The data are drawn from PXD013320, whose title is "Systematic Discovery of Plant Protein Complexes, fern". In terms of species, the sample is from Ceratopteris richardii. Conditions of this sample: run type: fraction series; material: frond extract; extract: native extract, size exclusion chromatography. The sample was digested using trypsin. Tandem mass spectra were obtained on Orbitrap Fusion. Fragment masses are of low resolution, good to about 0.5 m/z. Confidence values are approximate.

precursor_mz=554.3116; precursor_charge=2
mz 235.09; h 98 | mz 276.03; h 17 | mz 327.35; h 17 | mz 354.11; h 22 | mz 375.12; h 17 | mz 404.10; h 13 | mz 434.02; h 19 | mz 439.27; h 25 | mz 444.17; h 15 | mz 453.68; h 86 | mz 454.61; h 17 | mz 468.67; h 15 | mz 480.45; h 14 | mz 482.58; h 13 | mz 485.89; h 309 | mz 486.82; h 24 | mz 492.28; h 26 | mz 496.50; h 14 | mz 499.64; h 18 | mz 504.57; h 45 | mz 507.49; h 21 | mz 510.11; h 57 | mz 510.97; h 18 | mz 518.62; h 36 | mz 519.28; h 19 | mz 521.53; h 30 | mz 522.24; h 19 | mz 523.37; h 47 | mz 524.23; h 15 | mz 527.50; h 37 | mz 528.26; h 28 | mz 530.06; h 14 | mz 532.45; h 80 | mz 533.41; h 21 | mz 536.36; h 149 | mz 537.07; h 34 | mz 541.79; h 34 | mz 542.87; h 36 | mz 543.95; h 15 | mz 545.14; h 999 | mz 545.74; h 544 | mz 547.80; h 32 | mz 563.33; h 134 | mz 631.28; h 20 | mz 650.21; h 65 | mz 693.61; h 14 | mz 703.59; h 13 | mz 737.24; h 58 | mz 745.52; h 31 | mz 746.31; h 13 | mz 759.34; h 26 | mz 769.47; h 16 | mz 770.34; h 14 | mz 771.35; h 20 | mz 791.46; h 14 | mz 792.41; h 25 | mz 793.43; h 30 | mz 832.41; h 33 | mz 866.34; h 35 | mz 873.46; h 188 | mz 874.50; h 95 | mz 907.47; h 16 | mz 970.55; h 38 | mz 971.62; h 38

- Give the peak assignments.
  prec-H2O++ (545.14) | y10++ (485.89) | y9+ (873.46) | b6+ (563.33) | b2+ (235.09) | y9+ isotope (874.50) | y10+ (970.55) | b9+ (832.41) | y7+ (745.52)

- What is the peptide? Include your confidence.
  #1 HPGATVGIVEK | very strong

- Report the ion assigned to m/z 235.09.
  That's b2+ at m/z 235.09, in other words the first 2 residues (HP), charge 1+.

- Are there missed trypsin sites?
  Zero missed sites.

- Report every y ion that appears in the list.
  y7, y9 and y10.